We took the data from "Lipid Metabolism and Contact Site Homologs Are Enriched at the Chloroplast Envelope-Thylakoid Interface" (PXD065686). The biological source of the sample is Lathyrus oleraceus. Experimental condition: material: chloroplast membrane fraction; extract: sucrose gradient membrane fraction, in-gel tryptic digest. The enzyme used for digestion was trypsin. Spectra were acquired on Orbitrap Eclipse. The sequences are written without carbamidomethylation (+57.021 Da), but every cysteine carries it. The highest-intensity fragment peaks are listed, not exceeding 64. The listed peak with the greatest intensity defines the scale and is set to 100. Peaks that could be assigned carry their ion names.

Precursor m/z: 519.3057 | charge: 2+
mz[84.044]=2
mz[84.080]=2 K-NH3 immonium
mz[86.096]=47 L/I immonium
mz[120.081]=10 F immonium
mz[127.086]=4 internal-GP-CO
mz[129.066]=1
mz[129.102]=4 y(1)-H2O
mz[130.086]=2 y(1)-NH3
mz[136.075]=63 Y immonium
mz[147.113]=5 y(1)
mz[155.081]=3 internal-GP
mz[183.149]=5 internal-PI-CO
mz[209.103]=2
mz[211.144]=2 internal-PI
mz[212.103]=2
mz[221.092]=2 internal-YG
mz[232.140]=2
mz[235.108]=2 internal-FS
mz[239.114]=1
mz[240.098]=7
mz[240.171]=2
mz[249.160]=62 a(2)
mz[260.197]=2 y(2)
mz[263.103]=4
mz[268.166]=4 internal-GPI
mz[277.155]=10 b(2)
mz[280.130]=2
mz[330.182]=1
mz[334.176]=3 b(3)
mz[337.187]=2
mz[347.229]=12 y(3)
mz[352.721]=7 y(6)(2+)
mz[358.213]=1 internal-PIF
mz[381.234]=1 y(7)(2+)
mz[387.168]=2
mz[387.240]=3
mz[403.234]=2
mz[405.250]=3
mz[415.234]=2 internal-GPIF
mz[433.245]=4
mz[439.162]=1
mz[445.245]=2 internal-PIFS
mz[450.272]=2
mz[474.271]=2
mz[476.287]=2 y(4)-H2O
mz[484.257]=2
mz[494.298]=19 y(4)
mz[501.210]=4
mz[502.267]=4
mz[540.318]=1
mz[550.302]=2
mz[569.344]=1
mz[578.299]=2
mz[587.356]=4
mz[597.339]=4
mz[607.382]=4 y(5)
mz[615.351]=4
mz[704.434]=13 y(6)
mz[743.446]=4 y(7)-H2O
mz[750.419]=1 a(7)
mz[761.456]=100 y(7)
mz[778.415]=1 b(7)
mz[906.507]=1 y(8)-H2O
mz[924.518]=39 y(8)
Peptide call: IYGPIFSLK
ID confidence: confident, 99%
Lower-ranked matches: none
Mods: none
Elemental formula: C52H80N10O12
Precursor error: +1.1 ppm
Intensity explained: 86%
Bonds covered: 8 of 8
Residues the ladder does not order: none